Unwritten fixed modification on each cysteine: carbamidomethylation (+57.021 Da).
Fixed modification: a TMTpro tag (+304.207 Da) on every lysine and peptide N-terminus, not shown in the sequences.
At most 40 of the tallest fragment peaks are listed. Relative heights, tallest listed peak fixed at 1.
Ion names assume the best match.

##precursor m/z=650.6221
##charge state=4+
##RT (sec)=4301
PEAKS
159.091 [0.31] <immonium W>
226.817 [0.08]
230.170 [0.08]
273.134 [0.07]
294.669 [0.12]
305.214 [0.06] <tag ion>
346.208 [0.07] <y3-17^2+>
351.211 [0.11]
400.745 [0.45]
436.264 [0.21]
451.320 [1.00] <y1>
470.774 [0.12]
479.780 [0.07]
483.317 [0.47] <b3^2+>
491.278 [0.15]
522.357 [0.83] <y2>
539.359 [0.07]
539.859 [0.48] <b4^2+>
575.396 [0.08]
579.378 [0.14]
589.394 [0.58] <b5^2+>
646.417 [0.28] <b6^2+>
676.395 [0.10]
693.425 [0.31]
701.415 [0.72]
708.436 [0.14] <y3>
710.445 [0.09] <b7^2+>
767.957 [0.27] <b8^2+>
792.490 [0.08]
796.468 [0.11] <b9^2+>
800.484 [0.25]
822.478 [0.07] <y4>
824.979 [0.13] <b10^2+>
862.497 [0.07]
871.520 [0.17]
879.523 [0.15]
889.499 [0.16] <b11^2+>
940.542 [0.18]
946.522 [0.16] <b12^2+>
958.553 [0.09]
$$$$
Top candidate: LKDLVNQDGGENWAK
Chance of being right: 99%
Formula: C97[13C]21H190N24[15N]6O34 | Bonds covered: 12 of 14 | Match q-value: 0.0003
Probably co-isolated: DAPLVASLSVNQK, 3+, precursor 650.72. Ions: b2 (491.28) | y2 (579.38) | y3 (693.43) | b4 (701.42) | y4 (792.49) | b5 (800.48) | b6 (871.52) | y5 (879.52) | b7 (958.55)

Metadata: Proteins were cut into peptides with trypsin. Instrument for these spectra: Orbitrap Fusion Lumos.